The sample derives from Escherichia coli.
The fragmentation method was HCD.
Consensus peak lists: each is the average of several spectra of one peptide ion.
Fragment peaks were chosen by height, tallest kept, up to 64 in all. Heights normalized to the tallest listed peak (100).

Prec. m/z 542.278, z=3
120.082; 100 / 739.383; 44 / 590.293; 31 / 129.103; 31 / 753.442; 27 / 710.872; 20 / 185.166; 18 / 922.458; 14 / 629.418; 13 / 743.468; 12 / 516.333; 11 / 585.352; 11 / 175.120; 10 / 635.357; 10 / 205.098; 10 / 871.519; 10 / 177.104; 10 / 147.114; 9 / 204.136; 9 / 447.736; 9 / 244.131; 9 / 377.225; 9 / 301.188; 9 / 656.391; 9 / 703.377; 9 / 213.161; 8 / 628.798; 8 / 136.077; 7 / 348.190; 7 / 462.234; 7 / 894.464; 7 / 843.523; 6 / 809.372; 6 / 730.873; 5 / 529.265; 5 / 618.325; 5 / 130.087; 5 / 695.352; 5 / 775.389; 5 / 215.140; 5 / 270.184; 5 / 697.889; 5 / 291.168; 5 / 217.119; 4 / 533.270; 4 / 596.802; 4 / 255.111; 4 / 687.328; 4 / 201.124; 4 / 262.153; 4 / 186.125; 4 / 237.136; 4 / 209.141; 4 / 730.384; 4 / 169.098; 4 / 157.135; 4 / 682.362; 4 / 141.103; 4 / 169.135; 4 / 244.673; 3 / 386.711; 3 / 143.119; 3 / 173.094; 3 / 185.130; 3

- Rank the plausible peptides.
  FGGGNRYGLIGANGSGK
How sure: 0.99
Next best: none found

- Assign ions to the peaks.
  120.082 [immonium F]; 129.103 [y1-H2O]; 130.087 [y1-NH3]; 136.077 [immonium Y]; 147.114 [y1]; 177.104 [a2]; 186.125 [y2-H2O]; 204.136 [y2]; 205.098 [b2]; 291.168 [y3]; 348.190 [y4]; 462.234 [y5]; 533.270 [y6]; 590.293 [y7]; 682.362 [y14++]; 703.377 [y8]; 710.872 [y15++]; 730.384 [y16-H2O++]; 739.383 [y16++]; 809.372 [b8]; 894.464 [a9]; 922.458 [b9]

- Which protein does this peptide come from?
  Probable ATP-binding protein YbiT (ybiT, P0A9U3), residues 24 to 40.